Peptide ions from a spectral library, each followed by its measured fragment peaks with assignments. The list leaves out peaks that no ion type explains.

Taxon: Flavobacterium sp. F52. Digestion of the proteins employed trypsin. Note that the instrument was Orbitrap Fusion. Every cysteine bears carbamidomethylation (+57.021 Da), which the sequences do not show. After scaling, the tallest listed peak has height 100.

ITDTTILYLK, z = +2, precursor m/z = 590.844
(215.142,6%) (b2)
(260.197,6%) (y2)
(277.153,8%) (internal LY)
(423.258,13%) (y3)
(431.212,10%) (b4)
(504.265,5%) (a5)
(514.247,10%) (b5-H2O)
(532.259,9%) (b5)
(536.344,23%) (y4)
(627.336,10%) (b6-H2O)
(645.343,10%) (b6)
(649.425,20%) (y5)
(750.475,20%) (y6)
(851.519,29%) (y7)
(966.550,100%) (y8)
(1049.582,6%) (y9-H2O)
(1067.597,73%) (y9)
ID confidence: 99%

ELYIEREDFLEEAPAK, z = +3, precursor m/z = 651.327
(243.133,10%) (b2)
(315.202,28%) (y3)
(379.205,12%) (y7^2+)
(386.239,17%) (y4)
(388.186,6%) (b3-H2O)
(515.278,21%) (y5)
(530.220,10%) (internal ERED)
(626.313,9%) (y6-H2O)
(644.323,65%) (y6)
(708.340,20%) (y12-H2O^2+)
(717.345,46%) (y12^2+)
(717.846,50%) (y12^2+ isotope)
(757.406,25%) (y7)
(773.887,51%) (y13^2+)
(774.389,66%) (y13^2+ isotope)
(846.412,7%) (y14-H2O^2+)
(855.419,100%) (y14^2+)
(1030.474,8%) (b8-H2O)
(1177.550,13%) (b9-H2O)
ID confidence: 99%

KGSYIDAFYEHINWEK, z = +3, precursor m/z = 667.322
(413.714,33%) (y6^2+)
(436.215,14%) (b4)
(559.765,22%) (y8^2+)
(576.275,26%) (y4)
(656.302,27%) (b11^2+)
(661.323,16%) (precursor-H2O^3+)
(661.649,100%) (precursor-NH3^3+)
(664.326,17%) (b6)
(689.362,31%) (y5)
(712.850,8%) (b12^2+)
(735.366,23%) (b7)
(769.864,22%) (b13^2+)
(826.421,41%) (y6)
(862.904,24%) (b14^2+)
(882.432,18%) (b8)
(907.926,11%) (y14^2+)
(918.915,17%) (b15-NH3^2+)
(927.424,21%) (b15^2+)
(936.433,51%) (y15^2+)
(955.472,10%) (y7)
ID confidence: 99%

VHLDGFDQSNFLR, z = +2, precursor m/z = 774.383
(237.137,29%) (b2)
(350.220,39%) (b3)
(465.243,32%) (b4)
(669.331,9%) (b6)
(724.846,100%) (y12^2+)
(764.401,18%) (y6)
(765.371,25%) (precursor-H2O^2+)
(765.872,28%) (precursor-NH3^2+)
(766.379,32%) (precursor-NH3^2+ isotope)
(784.362,11%) (b7)
(879.432,40%) (y7)
(912.413,9%) (b8)
(1083.520,25%) (y9)
(1198.546,18%) (y10)
(1311.630,32%) (y11)
ID confidence: 99%